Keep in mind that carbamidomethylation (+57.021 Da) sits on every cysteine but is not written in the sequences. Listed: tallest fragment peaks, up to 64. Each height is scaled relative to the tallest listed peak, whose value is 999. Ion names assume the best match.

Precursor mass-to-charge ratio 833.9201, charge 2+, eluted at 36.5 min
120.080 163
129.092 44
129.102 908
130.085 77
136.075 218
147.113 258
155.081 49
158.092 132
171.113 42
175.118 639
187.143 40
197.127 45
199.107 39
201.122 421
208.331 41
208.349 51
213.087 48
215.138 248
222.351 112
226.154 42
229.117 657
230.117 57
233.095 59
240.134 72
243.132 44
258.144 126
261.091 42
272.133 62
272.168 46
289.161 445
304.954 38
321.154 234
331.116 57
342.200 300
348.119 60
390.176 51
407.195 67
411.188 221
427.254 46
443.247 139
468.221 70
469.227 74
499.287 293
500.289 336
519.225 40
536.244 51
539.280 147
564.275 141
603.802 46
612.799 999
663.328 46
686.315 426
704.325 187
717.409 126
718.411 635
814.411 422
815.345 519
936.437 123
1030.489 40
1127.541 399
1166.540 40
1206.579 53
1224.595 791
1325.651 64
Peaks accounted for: 175.12: y1; 289.16: y2; 686.32: y6; 814.41: y7; 1030.49: y9; 1127.54: y10; 564.28: y10^2+; 1224.60: y11; 612.80: y11^2+; 1325.65: y12; 663.33: y12^2+; 229.12: b2; 342.20: b3; 443.25: b4; 158.09: y1-17; 272.13: y2-17; 1206.58: y11-18; 201.12: a2; 155.08: internal-PG; 171.11: internal-TP-28; 187.14: internal-LT-28; 197.13: internal-LT-18; 199.11: internal-TP; 215.14: internal-LT; 226.15: internal-KP; 411.19: internal-PPTD; 539.28: internal-PPTDK
Proposed peptides:
1. DLLTPPTDKPGQDNR, 0.99
Modifications: none | Calculated monoisotopic mass: 1665.8322 Da | Error: -3.9 ppm | Matched intensity: 56% | Bonds covered: 9 of 14 | Organism: Mus musculus | Observed mass: 1665.826 Da | Stretches of unproven order: D1-L2, T7-D8, P10-D13

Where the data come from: Taxon: Mus musculus. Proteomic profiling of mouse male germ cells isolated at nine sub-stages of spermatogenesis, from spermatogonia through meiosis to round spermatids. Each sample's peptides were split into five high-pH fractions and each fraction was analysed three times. Conditions of this sample: material: male germ cells; fraction: fraction 1. The protease here was trypsin. Instrument and fragmentation method: Q Exactive HF, HCD.